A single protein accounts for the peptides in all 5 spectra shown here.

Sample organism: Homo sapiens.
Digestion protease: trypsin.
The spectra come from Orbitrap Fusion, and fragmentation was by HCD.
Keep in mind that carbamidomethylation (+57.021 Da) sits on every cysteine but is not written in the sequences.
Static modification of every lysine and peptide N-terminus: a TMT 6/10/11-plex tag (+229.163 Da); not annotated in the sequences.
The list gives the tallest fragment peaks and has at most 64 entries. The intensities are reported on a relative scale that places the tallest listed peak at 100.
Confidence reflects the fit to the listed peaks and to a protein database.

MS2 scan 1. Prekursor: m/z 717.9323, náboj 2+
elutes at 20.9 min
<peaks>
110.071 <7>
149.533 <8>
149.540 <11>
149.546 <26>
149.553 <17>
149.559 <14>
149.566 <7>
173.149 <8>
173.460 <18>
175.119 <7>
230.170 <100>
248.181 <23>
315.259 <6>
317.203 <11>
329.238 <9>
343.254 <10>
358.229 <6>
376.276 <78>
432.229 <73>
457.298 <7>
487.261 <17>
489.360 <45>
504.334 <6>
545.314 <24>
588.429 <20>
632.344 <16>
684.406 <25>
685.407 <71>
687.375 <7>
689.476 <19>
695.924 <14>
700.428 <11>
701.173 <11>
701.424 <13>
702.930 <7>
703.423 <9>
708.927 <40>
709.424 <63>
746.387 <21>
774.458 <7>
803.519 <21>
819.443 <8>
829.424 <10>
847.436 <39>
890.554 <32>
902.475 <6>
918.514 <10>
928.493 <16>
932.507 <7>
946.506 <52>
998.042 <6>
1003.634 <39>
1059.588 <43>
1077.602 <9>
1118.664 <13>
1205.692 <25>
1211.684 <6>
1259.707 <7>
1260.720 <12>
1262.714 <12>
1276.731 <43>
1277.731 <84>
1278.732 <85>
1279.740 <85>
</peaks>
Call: SDLSNTVIK 99%
Interpreted peaks: 230.170 = intact tag | 317.203 = b1 | 376.276 = y1 | 432.229 = b2 | 489.360 = y2 | 545.314 = b3 | 588.429 = y3 | 632.344 = b4 | 689.476 = y4 | 708.927 = prec-18(2+) | 709.424 = prec-17(2+) | 746.387 = b5 | 803.519 = y5 | 819.443 = a6 | 829.424 = b6-18 | 847.436 = b6 | 890.554 = y6 | 918.514 = a7 | 928.493 = b7-18 | 946.506 = b7 | 1003.634 = y7 | 1059.588 = b8 | 1118.664 = y8

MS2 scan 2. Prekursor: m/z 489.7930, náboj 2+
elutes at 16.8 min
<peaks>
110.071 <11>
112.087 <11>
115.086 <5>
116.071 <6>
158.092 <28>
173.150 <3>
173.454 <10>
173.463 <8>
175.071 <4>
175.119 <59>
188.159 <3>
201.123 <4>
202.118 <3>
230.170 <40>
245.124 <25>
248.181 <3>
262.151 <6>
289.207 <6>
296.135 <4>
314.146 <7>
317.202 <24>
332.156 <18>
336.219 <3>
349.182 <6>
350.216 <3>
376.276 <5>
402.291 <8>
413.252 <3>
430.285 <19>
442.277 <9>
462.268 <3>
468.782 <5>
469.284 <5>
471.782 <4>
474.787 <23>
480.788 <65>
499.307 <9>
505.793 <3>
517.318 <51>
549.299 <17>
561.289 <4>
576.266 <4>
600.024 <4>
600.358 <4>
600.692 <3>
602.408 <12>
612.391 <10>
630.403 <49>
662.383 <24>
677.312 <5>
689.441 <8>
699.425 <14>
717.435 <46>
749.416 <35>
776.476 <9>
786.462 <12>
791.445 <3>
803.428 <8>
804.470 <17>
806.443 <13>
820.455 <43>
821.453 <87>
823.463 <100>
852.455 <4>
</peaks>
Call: SISLSSR 99%
Interpreted peaks: 112.087 = imm(R-17) | 158.092 = y1-17 | 175.071 = int SS | 175.119 = y1 | 201.123 = int IS | 230.170 = intact tag | 245.124 = y2-17 | 262.151 = y2 | 289.207 = a1 | 317.202 = b1 | 332.156 = y3-17 | 349.182 = y3 | 402.291 = a2 | 430.285 = b2 | 462.268 = y4 | 480.788 = prec-18(2+) | 499.307 = b3-18 | 517.318 = b3 | 549.299 = y5 | 602.408 = a4 | 612.391 = b4-18 | 630.403 = b4 | 662.383 = y6 | 689.441 = a5 | 699.425 = b5-18 | 717.435 = b5 | 776.476 = a6 | 786.462 = b6-18 | 804.470 = b6

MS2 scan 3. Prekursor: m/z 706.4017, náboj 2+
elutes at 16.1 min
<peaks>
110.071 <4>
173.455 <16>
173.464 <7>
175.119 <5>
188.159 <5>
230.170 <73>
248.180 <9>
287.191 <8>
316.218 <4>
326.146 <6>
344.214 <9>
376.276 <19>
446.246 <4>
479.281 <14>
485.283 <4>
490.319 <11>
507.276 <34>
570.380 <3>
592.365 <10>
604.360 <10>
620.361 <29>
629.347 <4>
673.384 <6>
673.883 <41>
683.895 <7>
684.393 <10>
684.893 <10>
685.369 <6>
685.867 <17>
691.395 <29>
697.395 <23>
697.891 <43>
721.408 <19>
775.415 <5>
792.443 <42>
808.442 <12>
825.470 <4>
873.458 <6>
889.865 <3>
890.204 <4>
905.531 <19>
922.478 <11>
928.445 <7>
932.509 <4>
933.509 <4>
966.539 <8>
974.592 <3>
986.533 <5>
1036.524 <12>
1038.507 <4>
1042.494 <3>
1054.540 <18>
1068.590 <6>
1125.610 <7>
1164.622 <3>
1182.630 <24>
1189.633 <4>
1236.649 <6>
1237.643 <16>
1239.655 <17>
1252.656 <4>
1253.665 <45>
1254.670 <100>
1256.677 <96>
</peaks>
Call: GGYITSNNK 99%
Interpreted peaks: 230.170 = intact tag | 287.191 = b1 | 316.218 = a2 | 344.214 = b2 | 376.276 = y1 | 479.281 = a3 | 490.319 = y2 | 507.276 = b3 | 592.365 = a4 | 604.360 = y3 | 620.361 = b4 | 673.384 = y4-18 | 691.395 = y4 | 697.395 = prec-18(2+) | 697.891 = prec-17(2+) | 721.408 = b5 | 775.415 = y5-17 | 792.443 = y5 | 808.442 = b6 | 905.531 = y6 | 922.478 = b7 | 1036.524 = b8 | 1068.590 = y7 | 1125.610 = y8

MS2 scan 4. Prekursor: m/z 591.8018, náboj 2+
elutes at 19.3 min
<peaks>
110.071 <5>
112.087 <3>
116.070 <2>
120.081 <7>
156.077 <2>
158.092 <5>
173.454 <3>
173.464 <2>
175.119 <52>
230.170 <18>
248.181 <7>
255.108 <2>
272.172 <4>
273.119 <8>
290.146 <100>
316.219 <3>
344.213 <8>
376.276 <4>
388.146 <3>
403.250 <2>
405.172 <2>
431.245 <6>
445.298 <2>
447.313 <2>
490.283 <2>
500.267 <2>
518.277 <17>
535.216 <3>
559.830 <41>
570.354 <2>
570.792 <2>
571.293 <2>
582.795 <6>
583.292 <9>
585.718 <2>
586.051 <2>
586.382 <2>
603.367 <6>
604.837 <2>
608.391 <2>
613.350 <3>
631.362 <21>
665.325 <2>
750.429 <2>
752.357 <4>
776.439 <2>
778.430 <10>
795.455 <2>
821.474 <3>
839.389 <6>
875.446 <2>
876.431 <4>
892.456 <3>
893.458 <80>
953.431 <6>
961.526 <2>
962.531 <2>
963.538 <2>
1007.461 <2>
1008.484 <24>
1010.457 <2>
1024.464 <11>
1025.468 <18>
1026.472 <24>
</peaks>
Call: NSSIFDDR 99%
Interpreted peaks: 112.087 = imm(R-17) | 120.081 = imm(F) | 158.092 = y1-17 | 175.119 = y1 | 230.170 = intact tag | 273.119 = y2-17 | 290.146 = y2 | 316.219 = a1 | 344.213 = b1 | 388.146 = y3-17 | 403.250 = a2 | 405.172 = y3 | 431.245 = b2 | 490.283 = a3 | 500.267 = b3-18 | 518.277 = b3 | 535.216 = y4-17 | 582.795 = prec-18(2+) | 583.292 = prec-17(2+) | 603.367 = a4 | 613.350 = b4-18 | 631.362 = b4 | 665.325 = y5 | 752.357 = y6 | 778.430 = b5 | 839.389 = y7 | 875.446 = b6-18 | 876.431 = b6-17 | 893.458 = b6 | 1008.484 = b7

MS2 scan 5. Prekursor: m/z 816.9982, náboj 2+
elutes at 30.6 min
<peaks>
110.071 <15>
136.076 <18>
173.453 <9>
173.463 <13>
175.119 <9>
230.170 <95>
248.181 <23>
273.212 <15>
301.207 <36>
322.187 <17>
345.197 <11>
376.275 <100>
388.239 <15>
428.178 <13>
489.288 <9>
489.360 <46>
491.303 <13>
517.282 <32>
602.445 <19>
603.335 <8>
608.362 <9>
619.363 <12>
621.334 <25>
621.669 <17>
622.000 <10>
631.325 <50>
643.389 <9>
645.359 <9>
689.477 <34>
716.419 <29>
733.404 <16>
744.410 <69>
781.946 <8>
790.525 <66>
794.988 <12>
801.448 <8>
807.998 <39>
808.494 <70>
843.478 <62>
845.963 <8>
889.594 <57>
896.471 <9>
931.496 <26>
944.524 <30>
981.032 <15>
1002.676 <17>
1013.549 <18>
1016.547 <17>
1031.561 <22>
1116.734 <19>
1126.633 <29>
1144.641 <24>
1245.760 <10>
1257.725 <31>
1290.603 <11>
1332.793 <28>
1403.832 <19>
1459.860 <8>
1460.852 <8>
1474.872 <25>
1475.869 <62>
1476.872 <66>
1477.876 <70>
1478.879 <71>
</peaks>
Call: ASENIVTSILK 99%
Interpreted peaks: 230.170 = intact tag | 273.212 = a1 | 301.207 = b1 | 376.275 = y1 | 388.239 = b2 | 489.288 = a3 | 489.360 = y2 | 517.282 = b3 | 602.445 = y3 | 603.335 = a4 | 631.325 = b4 | 689.477 = y4 | 716.419 = a5 | 744.410 = b5 | 790.525 = y5 | 807.998 = prec-18(2+) | 808.494 = prec-17(2+) | 843.478 = b6 | 889.594 = y6 | 944.524 = b7 | 1002.676 = y7 | 1013.549 = b8-18 | 1031.561 = b8 | 1126.633 = b9-18 | 1144.641 = b9 | 1245.760 = y9 | 1257.725 = b10 | 1332.793 = y10

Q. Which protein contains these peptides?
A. Fibrous sheath-interacting protein 2 (FSIP2, Q5CZC0).